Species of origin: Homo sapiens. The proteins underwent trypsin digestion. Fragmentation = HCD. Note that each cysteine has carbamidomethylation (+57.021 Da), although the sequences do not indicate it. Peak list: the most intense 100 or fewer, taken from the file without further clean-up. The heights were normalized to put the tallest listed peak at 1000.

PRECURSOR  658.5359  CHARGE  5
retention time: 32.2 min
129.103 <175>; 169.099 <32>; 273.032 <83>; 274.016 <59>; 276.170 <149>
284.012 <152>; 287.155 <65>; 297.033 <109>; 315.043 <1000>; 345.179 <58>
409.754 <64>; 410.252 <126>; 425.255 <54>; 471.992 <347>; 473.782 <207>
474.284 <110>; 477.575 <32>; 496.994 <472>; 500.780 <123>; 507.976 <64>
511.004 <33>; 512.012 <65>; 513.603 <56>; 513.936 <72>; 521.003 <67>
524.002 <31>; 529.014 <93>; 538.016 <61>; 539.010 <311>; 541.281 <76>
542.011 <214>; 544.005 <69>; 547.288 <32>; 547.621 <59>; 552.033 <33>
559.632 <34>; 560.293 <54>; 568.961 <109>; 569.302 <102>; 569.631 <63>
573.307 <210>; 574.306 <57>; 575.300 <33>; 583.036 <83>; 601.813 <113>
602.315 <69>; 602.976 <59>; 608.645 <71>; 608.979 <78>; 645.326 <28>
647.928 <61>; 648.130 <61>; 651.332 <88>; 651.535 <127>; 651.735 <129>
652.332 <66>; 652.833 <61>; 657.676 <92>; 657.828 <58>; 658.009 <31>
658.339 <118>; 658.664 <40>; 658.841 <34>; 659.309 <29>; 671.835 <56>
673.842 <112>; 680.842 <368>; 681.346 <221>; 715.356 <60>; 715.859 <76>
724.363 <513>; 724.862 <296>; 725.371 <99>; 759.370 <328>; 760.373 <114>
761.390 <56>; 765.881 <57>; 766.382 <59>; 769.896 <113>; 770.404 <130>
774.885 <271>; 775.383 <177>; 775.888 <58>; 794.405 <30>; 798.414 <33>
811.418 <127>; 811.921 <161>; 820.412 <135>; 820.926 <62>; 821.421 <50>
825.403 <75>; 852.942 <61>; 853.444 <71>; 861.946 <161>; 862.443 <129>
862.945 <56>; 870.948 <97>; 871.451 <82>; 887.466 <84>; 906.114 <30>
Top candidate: KTDKQPITSHLSSDTTTSGTSDLKGEPAETR - 99%
Theoretical neutral mass: 3287.6117 Da
Precursor error: +9.5 ppm
Share of listed intensity explained: 45%
Bonds covered: 12 of 30
Protein match: Phosphatase and actin regulator 2 (PHACTR2, O75167)
Residues: 269-299
Peak identities:
276.170  y2
287.155  y5 2+
345.179  b3
500.780  y9 2+
513.603  b14 3+
513.936  b14 3+ isotope
547.288  b15 3+
547.621  b15 3+ isotope
560.293  b10-NH3 2+
573.307  y5
574.306  y5 isotope
601.813  y11 2+
602.315  y11 2+ isotope
671.835  y13-H2O 2+
680.842  y13 2+
681.346  y13 2+ isotope
715.356  y14-H2O 2+
715.859  y14-NH3 2+
724.363  y14 2+
724.862  y14 2+ isotope
759.370  y7
760.373  y7 isotope
761.390  b14-NH3 2+
765.881  y15-H2O 2+
766.382  y15-NH3 2+
769.896  b14 2+
770.404  b14 2+ isotope
774.885  y15 2+
775.383  y15 2+ isotope
775.888  y15 2+ 2nd isotope
811.418  b15-H2O 2+
811.921  b15-NH3 2+
820.412  b15 2+
825.403  y16 2+
861.946  b16-H2O 2+
862.443  b16-H2O 2+ isotope
862.945  b16-H2O 2+ 2nd isotope
870.948  b16 2+
871.451  b16 2+ isotope
887.466  y8
906.114  b26 3+